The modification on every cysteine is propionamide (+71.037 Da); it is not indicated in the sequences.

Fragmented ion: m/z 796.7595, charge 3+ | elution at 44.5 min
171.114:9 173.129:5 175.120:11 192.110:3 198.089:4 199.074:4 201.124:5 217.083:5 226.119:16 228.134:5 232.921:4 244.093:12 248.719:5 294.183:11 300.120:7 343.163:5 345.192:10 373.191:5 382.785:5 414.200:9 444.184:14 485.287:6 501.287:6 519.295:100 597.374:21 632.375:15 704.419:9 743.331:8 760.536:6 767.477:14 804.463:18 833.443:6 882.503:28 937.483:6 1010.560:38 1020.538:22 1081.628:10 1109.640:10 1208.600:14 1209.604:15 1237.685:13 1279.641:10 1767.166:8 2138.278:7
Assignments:
- y2 +FK, 294.183
- y5 +PGA, 519.295
- y6 +L, 632.375
- y8 +TA, 804.463
- y10 +SE, 1020.538
- y12 +GM, 1208.600
- y13 +A, 1279.641
- b5, 597.374
- b7 +GL, 767.477
- b8 +D, 882.503
- b9 +Q, 1010.560
- b10 +V, 1109.640
- b12 +AG, 1237.685
- int. IG, 171.114
- int. SE, 217.083
- int. PGA, 226.119
- int. QV, 228.134
- int. DQ, 244.093
- int. DQV, 343.163
- int. PGAF, 373.191
- int. GLDQ, 414.200
- y12+i, 1209.604
Potential peptides:
* VDRIIGLDQVAGMSETALPGAFK (0.99)
Theoretical neutral mass: 2387.2519 Da | Precursor error: +2.0 ppm | Explained intensity: 72% | Cleavages seen: 12 of 22 | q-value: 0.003 | Protein match: Myosin-9 (MYH9, P35579) | Species: Homo sapiens | Neutral mass: 2387.257 Da | Residues whose order the peaks leave open: V1-I5, G6-L7, S14-E15, T16-A17, P19-A21, F22-K23

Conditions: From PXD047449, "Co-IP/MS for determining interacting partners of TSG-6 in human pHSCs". The sample originates from Homo sapiens. Experimental condition: material: primary hepatic stellate cells; treatment: vehicle (PBS); time: 2 h; extract: anti-His tag co-immunoprecipitation. Proteins were proteolysed with trypsin. Precursors were fragmented using HCD; instrument: Orbitrap Fusion.